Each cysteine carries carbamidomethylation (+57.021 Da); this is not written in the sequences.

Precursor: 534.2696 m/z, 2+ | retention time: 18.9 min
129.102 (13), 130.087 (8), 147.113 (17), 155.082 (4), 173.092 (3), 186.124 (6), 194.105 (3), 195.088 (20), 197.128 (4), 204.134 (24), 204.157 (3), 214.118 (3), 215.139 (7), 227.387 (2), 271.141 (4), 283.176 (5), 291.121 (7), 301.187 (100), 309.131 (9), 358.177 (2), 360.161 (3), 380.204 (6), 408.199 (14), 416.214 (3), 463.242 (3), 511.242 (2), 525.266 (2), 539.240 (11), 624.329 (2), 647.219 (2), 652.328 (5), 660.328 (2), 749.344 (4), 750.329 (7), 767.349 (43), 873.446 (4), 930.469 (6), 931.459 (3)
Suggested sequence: HGNVMLDPGK
Confidence: confident
Modifications: none | Elemental formula: C45H74N14O14S | Theoretical neutral mass: 1066.5230 Da | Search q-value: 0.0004 | Protein match: Transcriptional regulatory protein QseB (qseB, Q8XBS3) | Residues: 129-138 | Precursor neutral mass: 1066.525 Da
Identified fragments:
129.102 y1-18
130.087 y1-17
147.113 y1
155.082 int PG
186.124 y2-18
195.088 b2
204.134 y2
214.118 int NV
271.141 int GNV
283.176 y3-18
291.121 b3-18
301.187 y3
309.131 b3
360.161 int MLD
380.204 y7^2
408.199 b4
416.214 y4
511.242 a5
525.266 p-18^2
539.240 b5
624.329 a6
652.328 b6
749.344 b7-18
750.329 b7-17
767.349 b7
873.446 y8
930.469 y9

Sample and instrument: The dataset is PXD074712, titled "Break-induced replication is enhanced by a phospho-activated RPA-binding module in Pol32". The study covers Escherichia coli and Saccharomyces cerevisiae. Sample conditions: material: recombinant Trx-Pol32 RBM (aa 248-264) fusion protein expressed in E. coli; treatment: in vitro kinase reaction with TAP-tagged Cka2. enzyme=trypsin. Mass spectrometer Orbitrap Exploris 480, fragmentation HCD.